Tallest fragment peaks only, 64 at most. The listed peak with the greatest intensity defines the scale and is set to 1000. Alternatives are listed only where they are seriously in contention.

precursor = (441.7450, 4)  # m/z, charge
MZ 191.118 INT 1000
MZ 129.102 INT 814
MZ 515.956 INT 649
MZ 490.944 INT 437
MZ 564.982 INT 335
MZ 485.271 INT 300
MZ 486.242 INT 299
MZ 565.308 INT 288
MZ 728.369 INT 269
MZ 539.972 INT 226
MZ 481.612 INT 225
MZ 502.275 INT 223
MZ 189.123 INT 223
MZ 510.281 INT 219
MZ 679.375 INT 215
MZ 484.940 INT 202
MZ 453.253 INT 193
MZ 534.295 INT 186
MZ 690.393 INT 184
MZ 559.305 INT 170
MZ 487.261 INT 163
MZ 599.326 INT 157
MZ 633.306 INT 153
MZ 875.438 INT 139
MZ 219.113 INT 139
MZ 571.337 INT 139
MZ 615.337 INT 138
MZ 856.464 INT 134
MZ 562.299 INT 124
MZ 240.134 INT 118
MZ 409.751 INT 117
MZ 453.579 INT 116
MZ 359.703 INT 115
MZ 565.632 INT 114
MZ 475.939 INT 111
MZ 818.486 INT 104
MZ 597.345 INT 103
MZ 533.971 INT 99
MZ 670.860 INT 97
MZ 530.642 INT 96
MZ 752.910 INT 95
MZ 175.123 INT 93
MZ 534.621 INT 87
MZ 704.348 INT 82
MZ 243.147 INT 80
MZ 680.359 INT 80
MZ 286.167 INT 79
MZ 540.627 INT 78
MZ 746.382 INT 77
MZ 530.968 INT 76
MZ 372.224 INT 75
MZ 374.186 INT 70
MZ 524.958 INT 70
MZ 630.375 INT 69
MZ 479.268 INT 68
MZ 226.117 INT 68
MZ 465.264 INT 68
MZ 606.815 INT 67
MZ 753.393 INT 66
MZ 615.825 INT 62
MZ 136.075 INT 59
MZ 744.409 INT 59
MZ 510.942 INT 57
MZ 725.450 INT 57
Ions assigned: 189.123 = y2 +LG, 562.299 = y5 +MNK, 690.393 = y6 +K, 818.486 = y7 +K, 409.751 = y7++, 515.956 = y13+++, 564.982 = y14+++ +F, 219.113 = b2 +AF, 704.348 = b6, 465.264 = y8-H2O++, 191.118 = a2, 374.186 = internal KMN, 485.271 = internal NIEK, 486.242 = internal SRQN
Proposed sequence: AFSRQNIEKKMNKLG
Certainty: 99%
Theoretical neutral mass: 1762.9512 Da; Error: -0.2 ppm; Matched intensity: 34%; Precursor neutral mass: 1762.951 Da

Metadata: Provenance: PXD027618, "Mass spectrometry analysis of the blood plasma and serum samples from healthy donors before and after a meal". The biological source of the sample is Homo sapiens. Experimental condition: material: blood serum; clinical group: healthy; extract: endogenous peptides (below 10 kDa ultrafiltrate, C18 desalted). The peptides were not produced by a protease digestion step. The instrument used was Q Exactive HF.